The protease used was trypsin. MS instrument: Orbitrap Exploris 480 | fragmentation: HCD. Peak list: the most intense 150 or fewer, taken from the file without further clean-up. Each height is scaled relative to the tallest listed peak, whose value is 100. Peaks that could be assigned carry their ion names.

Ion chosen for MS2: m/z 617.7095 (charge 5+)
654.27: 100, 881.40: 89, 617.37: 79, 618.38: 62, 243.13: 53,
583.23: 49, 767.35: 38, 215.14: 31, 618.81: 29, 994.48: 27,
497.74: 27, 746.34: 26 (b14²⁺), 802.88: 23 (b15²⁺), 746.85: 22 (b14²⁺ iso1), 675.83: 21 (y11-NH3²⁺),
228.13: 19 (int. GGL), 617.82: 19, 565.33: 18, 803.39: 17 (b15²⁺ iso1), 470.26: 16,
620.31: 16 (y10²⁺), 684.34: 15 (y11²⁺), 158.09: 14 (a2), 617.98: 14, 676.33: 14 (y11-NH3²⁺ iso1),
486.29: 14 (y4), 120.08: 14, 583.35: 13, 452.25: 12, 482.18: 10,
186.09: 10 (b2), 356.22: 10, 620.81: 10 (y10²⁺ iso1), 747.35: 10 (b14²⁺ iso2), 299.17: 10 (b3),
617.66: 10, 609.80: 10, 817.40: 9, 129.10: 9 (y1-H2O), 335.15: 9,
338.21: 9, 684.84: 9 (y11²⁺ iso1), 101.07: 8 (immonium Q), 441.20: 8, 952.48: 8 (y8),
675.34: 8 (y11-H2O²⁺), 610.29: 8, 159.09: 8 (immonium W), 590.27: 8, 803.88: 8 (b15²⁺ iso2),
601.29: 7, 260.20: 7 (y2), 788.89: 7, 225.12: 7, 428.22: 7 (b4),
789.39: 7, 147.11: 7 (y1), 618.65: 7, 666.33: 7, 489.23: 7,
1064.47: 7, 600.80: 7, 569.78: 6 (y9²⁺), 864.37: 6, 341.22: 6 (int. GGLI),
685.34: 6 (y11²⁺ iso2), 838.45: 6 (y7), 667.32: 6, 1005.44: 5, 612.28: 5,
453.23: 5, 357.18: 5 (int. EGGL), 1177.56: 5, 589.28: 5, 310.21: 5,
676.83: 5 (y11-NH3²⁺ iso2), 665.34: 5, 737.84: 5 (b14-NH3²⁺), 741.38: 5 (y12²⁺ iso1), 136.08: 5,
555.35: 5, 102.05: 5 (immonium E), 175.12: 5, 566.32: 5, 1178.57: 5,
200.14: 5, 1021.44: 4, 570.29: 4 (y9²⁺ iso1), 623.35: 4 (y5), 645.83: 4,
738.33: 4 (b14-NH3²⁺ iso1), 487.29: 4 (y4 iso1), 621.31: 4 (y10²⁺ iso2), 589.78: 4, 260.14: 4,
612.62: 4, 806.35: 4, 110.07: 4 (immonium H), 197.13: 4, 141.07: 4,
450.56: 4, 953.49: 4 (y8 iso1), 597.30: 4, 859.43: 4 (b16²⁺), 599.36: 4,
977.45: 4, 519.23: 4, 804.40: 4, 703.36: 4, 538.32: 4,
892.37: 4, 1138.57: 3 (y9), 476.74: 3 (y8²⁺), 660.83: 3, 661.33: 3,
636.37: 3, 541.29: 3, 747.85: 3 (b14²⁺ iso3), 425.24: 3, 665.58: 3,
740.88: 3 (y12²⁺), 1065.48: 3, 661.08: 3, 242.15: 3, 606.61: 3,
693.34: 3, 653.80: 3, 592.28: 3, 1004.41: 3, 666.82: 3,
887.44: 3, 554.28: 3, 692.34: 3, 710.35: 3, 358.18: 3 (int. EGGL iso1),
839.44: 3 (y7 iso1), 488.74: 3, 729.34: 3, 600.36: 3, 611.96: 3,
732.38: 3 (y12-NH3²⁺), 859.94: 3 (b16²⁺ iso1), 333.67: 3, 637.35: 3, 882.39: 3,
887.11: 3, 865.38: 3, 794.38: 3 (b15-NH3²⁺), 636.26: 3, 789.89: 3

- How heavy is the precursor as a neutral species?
  In daltons, 3083.511, from (m/z − 1.00728) × 5.

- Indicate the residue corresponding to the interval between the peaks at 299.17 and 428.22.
  The separation is 129.05, consistent with glutamate (E) at residue mass 129.04.

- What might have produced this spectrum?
  NALEPDHRVESEGGLIQTWNSQHPELK (confidence 99%)

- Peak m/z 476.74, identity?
  At m/z 476.74: y8²⁺, corresponding to the last 8 residues (NSQHPELK), charge 2+.

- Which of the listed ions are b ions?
  b2, b3, b4, b14, b15 and b16.

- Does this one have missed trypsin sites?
  It contains 1, located after R8.

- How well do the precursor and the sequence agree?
  The computed m/z is 617.7085; the error is therefore +1.6 ppm.